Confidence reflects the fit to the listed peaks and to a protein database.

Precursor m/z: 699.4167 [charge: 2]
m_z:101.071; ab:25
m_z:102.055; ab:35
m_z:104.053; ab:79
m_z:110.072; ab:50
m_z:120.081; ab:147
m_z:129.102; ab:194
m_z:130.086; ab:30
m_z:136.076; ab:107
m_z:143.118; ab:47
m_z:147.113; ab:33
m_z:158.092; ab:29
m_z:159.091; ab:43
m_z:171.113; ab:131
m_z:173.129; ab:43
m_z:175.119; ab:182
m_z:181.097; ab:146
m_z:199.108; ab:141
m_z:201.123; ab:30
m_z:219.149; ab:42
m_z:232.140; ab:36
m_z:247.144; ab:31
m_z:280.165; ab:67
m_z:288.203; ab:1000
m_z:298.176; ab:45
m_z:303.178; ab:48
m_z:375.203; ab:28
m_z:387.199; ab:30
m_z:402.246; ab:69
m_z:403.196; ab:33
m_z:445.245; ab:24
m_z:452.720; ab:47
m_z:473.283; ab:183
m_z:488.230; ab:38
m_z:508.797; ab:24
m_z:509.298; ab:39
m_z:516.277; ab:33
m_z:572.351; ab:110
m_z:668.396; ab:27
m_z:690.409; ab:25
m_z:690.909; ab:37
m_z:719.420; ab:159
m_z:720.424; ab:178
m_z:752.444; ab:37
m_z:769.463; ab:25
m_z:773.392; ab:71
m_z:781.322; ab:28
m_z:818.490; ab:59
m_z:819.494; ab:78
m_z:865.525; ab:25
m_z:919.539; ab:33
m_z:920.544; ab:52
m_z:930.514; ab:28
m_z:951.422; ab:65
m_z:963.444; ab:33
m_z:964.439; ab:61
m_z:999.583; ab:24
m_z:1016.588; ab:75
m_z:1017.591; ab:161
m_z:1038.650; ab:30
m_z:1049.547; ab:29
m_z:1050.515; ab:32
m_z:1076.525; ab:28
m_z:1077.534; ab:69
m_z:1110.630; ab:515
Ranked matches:
1. PTGFILPIRDIR: 99%
Error: -0.2 ppm
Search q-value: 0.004
From protein: C-1-tetrahydrofolate synthase, cytoplasmic (MTHFD1, P11586)
Residues: 881-892
Peptide ends: one end was not made by the enzyme
Residues whose order the peaks leave open: P1-T2, G3-F4, P7-D10
Peaks accounted for: 175.119 is y1, 288.203 is y2, 769.463 is y6, 199.108 is b2, 403.196 is b4, 516.277 is b5, 1110.630 is b10, 158.092 is y1-NH3, 752.444 is y6-NH3, 865.525 is y7-NH3, 181.097 is b2-H2O, 171.113 is a2, 375.203 is a4, 690.409 is precursor-H2O++, 690.909 is precursor-NH3++, 120.081 is Imm-F

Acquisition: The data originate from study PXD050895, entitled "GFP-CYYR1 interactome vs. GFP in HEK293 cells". Sample organism: Homo sapiens. Conditions of this sample: strain: HEK293; material: cell lysate; extract: GFP-Trap affinity pull-down. Proteins were proteolysed with trypsin. Instrument: Q Exactive HF-X; fragmentation: HCD.